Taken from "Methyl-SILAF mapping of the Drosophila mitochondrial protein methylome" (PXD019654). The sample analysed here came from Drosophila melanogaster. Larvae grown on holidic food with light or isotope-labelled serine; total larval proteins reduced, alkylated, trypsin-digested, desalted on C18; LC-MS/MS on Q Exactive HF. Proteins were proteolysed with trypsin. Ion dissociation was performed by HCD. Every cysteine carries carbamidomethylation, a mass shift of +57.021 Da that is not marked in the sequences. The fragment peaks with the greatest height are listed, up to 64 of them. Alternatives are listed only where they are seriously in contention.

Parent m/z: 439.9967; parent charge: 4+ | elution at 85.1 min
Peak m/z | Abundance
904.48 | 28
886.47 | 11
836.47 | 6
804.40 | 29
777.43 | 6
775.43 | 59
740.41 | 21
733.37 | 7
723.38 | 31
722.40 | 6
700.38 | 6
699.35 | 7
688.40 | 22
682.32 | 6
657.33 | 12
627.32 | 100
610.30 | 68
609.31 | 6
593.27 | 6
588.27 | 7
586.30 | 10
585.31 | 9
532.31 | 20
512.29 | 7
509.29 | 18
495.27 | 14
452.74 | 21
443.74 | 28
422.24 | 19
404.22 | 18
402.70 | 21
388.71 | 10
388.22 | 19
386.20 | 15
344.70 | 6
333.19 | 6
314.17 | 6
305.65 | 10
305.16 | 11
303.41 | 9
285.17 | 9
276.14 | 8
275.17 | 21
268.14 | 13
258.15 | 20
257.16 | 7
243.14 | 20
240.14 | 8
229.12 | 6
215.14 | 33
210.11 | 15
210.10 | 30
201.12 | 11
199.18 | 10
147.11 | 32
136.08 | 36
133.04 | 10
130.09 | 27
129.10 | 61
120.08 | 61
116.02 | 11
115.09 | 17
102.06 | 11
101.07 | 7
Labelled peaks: y1 147.11 | y3 275.17 | y4 404.22 | y5 532.31 | y7 688.40 | y7^2 344.70 | y8 775.43 | y8^2 388.22 | y9 904.48 | y9^2 452.74 | y10^2 509.29 | b2 285.17 | b4 512.29 | b5 627.32 | b5^2 314.17 | b6 740.41 | y1-18 129.10 | y1-17 130.09 | y2-17 201.12 | y3-18 257.16 | y3-17 258.15 | y4-18 386.20 | y9-18 886.47 | y9-18^2 443.74 | b2-17 268.14 | b4-17 495.27 | b5-18 609.31 | b5-17 610.30 | b5-18^2 305.16 | b5-17^2 305.65 | b6-18 722.40 | b6-17 723.38 | b7-17 836.47 | a1 101.07 | IE-28 internal 215.14 | DL internal 229.12 | IE internal 243.14 | E immonium 102.06
Shortlist:
1. QRINDLIESGVKEGAK (0.99)
Modified residues: none
Molecular formula: C74H129N23O26
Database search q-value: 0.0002
Residues whose order the peaks leave open: Q1-R2, I3-N4, G10-V11, G14-A15